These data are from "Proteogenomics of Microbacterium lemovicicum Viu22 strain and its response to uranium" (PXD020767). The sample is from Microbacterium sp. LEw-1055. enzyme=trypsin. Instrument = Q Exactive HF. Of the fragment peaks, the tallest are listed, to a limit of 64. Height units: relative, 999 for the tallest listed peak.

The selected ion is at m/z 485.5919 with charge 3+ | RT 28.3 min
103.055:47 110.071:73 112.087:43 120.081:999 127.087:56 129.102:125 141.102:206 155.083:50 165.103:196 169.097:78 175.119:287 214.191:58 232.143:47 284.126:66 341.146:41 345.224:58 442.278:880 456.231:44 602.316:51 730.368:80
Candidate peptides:
  KTIDSGAGPADPAVR: very likely, 90%
Mods: none | Chemical formula: C61H103N19O22 | Calculated monoisotopic mass: 1453.7525 Da | Precursor mass error: +0.9 ppm | Matched intensity: 43% | Backbone bonds with an ion: 5 of 14 | Stretches of unproven order: K1-G6, A7-G8, P9-D11, A13-V14
Fragment assignments: 442.28 (y(4)); 175.12 (y(1)); 730.37 (b(8)); 284.13 (PAD internal); 345.22 (y(3)); 602.32 (b(6)); 112.09 (imm R-NH3); 341.15 (GPAD internal)